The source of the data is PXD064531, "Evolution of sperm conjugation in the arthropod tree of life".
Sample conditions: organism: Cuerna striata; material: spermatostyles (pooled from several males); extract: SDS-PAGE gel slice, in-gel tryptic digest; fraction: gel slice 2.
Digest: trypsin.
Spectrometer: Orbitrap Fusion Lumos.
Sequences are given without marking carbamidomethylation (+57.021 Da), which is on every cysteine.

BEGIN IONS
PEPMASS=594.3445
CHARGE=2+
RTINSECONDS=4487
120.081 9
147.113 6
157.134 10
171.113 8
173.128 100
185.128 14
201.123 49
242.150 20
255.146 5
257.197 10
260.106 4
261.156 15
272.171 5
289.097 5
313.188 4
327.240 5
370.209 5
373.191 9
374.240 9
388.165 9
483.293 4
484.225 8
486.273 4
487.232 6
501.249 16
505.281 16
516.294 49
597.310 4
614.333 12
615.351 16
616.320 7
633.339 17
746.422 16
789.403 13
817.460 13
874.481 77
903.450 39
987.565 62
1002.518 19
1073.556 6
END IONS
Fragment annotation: [(147.113, "y1 +K"), (261.156, "y2 +N"), (374.240, "y3 +I"), (505.281, "y4 +M"), (633.339, "y5 +Q"), (746.422, "y6 +I"), (817.460, "y7 +A"), (874.481, "y8 +G"), (987.565, "y9 +I"), (201.123, "b2 +TV"), (173.128, "a2"), (157.134, "internal AI-28"), (171.113, "internal IG"), (185.128, "internal AI"), (242.150, "internal IQ"), (260.106, "internal QM"), (313.188, "internal AIQ"), (370.209, "internal GAIQ"), (373.191, "internal IQM"), (486.273, "internal IQMI"), (487.232, "internal QMIN")]
ID: TVIGAIQMINK
Certainty: 99%
Modified residues: none
Monoisotopic mass: 1186.6744 Da
Error: +0.1 ppm
Explained intensity: 66%
Cleavages seen: 9 of 10
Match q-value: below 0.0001
Order not shown by the fragments: T1-V2